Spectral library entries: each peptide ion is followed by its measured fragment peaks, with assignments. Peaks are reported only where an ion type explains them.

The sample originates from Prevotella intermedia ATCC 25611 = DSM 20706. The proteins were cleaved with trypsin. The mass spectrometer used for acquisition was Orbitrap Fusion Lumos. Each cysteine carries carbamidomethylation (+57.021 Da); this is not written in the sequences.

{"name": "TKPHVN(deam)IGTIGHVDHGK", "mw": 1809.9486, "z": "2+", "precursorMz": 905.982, "MZ": [110.071,129.102,147.113,204.133,207.124,230.149,235.118,237.135,334.187,341.193,449.213,456.221,555.288,562.302,678.359,734.373,742.884,749.368,782.408,782.908,791.415,791.913,1020.520,1133.599,1248.640,1256.683,1347.699,1470.784,1581.817], "i": [169,296,70,104,107,80,900,99,175,500,153,226,131,105,123,121,127,277,135,270,929,999,452,283,455,123,396,126,110], "assignment": ["imm(H)","y1-H2O","y1","y2","internal PH-CO","b2","internal PH","internal HV","internal PHV","y3","internal PHVN(deam)","y4","y5","internal PHVN(deam)I","b6","y14-NH3^2+","y14^2+","y7","y15-H2O^2+","y15-NH3^2+","y15^2+","y15^2+ isotope","y10","y11","y12","b12","y13","b14","y15"]}
Assignment confidence: 99%

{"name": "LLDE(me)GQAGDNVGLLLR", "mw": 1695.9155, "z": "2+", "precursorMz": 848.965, "MZ": [175.119,199.180,227.175,231.097,259.093,288.202,316.114,329.145,342.202,401.287,485.261,571.392,670.459,784.504,899.526,956.553,1027.588,1138.624,1155.643,1156.648,1195.642,1212.668,1355.725,1470.752], "i": [200,343,199,142,176,106,104,71,402,150,73,380,103,329,95,843,999,110,148,153,89,670,199,336], "assignment": ["y1","a2","b2","internal DE(me)-CO","internal DE(me)","y2","internal DE(me)G","internal E(me)GQ","b3","y3","b4","y5","y6","y7","y8","y9","y10","y11-NH3","y11","y11 isotope","y12-NH3","y12","y13","y14"]}
Assignment confidence: 90%